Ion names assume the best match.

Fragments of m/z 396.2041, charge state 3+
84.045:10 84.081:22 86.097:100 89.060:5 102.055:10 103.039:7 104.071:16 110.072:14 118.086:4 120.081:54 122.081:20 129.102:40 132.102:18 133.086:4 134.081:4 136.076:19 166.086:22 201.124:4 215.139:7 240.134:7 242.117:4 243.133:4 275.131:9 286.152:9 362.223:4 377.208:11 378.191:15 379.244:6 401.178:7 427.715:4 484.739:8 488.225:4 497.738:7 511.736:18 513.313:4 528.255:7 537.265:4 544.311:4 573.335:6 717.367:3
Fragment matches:
118.086  y(1)
286.152  b(2)
717.367  b(6)
427.715  b(7) 2+
484.739  b(8) 2+
201.124  y(2)-H2O
84.045  immonium E-H2O
86.097  immonium L/I
102.055  immonium E
110.072  immonium H
120.081  immonium F
Peptide matches: {"REFGNLHNTV": "confident, 99%"}
Elemental formula: C51H79N17O16
Theoretical neutral mass: 1185.5891 Da
Bonds covered: 5 of 9
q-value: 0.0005
From protein: Ubiquitin carboxyl-terminal hydrolase 24 (USP24, Q9UPU5)
Precursor neutral mass: 1185.590 Da
Residues whose order the peaks leave open: R1-E2, F3-L6

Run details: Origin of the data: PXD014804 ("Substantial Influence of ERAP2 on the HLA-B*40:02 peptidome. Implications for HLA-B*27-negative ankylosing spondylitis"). Species sampled: Homo sapiens. Sample conditions: strain: HMy2.C1R transfected with HLA-B*40:02; material: B lymphoblastoid cells; extract: HLA class I-bound peptides (W6/32 immunoaffinity, acid elution). Keep in mind that nobody digested this sample with a protease before measuring it. Precursors were fragmented using HCD; instrument: Q Exactive.